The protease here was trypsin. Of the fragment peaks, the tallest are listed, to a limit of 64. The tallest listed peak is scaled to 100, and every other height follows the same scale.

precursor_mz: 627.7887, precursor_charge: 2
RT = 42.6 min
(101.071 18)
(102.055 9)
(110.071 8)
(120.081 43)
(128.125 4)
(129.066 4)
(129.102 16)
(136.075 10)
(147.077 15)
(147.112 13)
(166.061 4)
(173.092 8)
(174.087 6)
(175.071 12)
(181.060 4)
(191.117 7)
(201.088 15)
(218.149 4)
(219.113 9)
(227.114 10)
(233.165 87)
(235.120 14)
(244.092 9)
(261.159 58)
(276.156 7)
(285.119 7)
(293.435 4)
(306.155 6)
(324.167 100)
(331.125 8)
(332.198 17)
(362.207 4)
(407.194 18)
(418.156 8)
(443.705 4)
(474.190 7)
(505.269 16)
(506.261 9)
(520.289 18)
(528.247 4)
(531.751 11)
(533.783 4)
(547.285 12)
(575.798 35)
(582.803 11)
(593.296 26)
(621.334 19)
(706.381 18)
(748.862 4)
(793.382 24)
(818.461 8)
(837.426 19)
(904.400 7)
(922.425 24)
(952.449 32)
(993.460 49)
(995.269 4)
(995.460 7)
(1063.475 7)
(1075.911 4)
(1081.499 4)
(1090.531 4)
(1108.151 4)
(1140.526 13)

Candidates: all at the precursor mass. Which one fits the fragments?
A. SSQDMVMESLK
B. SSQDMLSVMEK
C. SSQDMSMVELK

The answer is B, SSQDMLSVMEK. Counting the matched b and y ions gives 6 for A, 10 for B and 6 for C.

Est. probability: 0.99
Annotation:
101.071 Q immonium
102.055 E immonium
129.102 y1-H2O
147.077 a2
147.112 y1
175.071 b2
276.156 y2
285.119 b3-H2O
331.125 int SQD
407.194 y3
418.156 b4
506.261 y4
531.751 y9-H2O 2+
593.296 y5
706.381 y6
837.426 y7
952.449 y8
1063.475 y9-NH3